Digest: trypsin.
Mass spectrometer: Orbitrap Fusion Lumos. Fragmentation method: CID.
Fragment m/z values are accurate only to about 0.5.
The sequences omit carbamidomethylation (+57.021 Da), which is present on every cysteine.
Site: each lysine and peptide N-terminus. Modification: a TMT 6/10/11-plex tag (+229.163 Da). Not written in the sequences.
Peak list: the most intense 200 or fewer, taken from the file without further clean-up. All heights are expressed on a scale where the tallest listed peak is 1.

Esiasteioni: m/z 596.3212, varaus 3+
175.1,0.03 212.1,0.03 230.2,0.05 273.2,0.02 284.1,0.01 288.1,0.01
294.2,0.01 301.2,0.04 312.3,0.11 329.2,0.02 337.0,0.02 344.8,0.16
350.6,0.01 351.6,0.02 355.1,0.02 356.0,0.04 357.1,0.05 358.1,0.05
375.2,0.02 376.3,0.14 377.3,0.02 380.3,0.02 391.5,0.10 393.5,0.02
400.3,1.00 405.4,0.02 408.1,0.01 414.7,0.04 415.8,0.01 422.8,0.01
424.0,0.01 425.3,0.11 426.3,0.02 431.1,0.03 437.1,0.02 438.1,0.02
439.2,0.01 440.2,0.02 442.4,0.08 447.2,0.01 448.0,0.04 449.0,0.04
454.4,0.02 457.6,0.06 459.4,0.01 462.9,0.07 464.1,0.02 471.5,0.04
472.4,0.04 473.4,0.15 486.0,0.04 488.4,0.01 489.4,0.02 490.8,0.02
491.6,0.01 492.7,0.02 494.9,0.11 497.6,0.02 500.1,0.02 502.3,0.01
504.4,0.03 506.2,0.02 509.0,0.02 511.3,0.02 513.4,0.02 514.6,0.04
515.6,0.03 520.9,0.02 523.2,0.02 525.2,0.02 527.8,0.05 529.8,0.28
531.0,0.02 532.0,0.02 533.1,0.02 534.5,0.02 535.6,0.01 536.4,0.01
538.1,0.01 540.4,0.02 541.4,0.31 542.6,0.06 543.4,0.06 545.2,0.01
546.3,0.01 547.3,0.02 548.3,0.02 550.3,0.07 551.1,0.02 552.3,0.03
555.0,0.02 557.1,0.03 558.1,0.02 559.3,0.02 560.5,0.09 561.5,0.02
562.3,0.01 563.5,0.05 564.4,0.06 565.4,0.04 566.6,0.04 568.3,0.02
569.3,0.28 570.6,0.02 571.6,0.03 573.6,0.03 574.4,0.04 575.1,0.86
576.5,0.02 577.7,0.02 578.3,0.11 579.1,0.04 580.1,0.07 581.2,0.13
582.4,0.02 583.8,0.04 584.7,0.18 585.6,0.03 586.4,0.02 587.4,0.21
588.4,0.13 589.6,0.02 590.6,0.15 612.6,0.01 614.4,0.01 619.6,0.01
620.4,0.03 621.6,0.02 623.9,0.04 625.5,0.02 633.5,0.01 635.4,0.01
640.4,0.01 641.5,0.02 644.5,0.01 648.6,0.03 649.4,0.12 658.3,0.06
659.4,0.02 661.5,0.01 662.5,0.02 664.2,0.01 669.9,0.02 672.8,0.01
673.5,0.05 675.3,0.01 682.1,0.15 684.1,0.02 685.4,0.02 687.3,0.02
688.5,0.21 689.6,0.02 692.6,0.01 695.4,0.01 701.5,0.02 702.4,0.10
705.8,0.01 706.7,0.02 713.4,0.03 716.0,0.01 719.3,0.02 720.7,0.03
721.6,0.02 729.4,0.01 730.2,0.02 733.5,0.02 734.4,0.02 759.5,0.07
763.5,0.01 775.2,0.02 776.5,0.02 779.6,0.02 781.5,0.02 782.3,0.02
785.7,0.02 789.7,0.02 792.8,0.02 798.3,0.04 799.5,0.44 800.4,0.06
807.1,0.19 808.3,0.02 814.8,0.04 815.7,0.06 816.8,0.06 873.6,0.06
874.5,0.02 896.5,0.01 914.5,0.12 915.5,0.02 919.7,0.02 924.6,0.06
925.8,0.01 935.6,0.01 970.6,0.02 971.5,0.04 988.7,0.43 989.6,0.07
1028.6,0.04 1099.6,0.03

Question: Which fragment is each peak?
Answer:
y1	175.1
y2	312.3
y3	425.3
y5	702.4
y6	799.5
y6++	400.3
y7	914.5
y8	1028.6
y9	1099.6
b2	442.4
b3	541.4
b4	688.5
b4++	344.8
b5	759.5
b6	873.6
b7	988.7
b7++	494.9
b10++	682.1
b12++	807.1
precursor-H2O+++	590.6
y3 M+1	426.3
b3 M+1	542.6
b4 M+1	689.6
y6 M+1	800.4
b6 M+1	874.5
y7 M+1	915.5
b7 M+1	989.6

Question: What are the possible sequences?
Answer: VLVM[+15.9949]ANDPNYLHR
Match probability: 99%

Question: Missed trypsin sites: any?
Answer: It has none.